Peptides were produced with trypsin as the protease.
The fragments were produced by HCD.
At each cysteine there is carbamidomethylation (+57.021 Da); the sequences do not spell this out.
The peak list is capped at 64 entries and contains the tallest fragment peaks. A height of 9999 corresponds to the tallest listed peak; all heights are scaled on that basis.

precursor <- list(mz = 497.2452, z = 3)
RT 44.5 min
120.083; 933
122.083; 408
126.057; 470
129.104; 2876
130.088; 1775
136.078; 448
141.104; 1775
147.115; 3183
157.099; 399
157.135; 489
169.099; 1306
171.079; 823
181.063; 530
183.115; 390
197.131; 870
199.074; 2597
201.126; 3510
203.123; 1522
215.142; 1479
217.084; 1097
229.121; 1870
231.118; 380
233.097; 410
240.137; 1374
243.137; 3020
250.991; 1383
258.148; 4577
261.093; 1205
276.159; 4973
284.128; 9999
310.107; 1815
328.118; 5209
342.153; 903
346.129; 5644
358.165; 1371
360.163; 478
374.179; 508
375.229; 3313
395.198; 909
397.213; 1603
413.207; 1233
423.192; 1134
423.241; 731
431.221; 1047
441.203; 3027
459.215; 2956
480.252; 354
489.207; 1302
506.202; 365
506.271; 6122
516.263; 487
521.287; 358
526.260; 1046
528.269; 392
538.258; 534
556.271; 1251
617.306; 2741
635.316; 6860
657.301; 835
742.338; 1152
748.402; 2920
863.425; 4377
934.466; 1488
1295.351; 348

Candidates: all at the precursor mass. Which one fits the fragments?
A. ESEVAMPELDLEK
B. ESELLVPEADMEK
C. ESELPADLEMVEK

(C)
How many b and y ions does each candidate match? 4 for A, 6 for B and 14 for C.

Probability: 99%
Fragment annotation:
147.115: y1
276.159: y2
375.229: y3
506.271: y4
635.316: y5
748.402: y6
863.425: y7
934.466: y8
516.263: y9(2+)
217.084: b2
346.129: b3
459.215: b4
556.271: b5
742.338: b7
129.104: y1-H2O
130.088: y1-NH3
258.148: y2-H2O
617.306: y5-H2O
199.074: b2-H2O
328.118: b3-H2O
441.203: b4-H2O
538.258: b5-H2O
431.221: a4
141.104: int. PA-CO
169.099: int. PA
201.126: int. DL-CO
203.123: int. MV-CO
215.142: int. EL-CO
229.121: int. DL
231.118: int. MV
233.097: int. EM-CO
243.137: int. EL
261.093: int. EM
284.128: int. PAD
342.153: int. EMV-H2O
358.165: int. DLE
360.163: int. EMV
374.179: int. LEM
397.213: int. LPAD
489.207: int. DLEM
526.260: int. PADLE
657.301: int. PADLEM